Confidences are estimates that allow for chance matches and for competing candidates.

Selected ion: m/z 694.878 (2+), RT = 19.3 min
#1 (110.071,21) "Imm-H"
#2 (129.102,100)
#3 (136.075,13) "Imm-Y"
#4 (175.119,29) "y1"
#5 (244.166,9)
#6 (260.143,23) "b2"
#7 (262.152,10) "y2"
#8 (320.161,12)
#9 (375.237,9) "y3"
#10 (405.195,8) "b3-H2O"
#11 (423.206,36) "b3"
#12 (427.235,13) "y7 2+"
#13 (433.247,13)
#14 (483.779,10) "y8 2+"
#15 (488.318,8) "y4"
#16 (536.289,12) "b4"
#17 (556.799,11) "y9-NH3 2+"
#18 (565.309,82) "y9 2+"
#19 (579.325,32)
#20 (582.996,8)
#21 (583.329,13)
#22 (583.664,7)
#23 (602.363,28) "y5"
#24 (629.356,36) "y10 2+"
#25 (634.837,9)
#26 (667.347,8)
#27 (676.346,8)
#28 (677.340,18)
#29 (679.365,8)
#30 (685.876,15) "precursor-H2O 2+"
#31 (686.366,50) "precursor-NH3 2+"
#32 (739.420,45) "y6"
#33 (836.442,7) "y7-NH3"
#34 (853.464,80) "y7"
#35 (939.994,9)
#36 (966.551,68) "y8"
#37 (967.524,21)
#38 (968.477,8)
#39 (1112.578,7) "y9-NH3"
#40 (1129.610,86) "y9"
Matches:
1. MKYLNHNLLSR (confidence 0.99)
Bond coverage: 10 of 10; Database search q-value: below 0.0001

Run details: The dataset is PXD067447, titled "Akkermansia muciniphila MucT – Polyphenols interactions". Origin (species): Akkermansia muciniphila ATCC BAA-835. Sample conditions: strain: MucT (ATCC BAA-835); material: cells; medium: basal medium; treatment: vehicle control; time: 21 h. Digestion of the proteins employed trypsin. Tandem mass spectra were obtained on Orbitrap Exploris 480 by means of HCD fragmentation.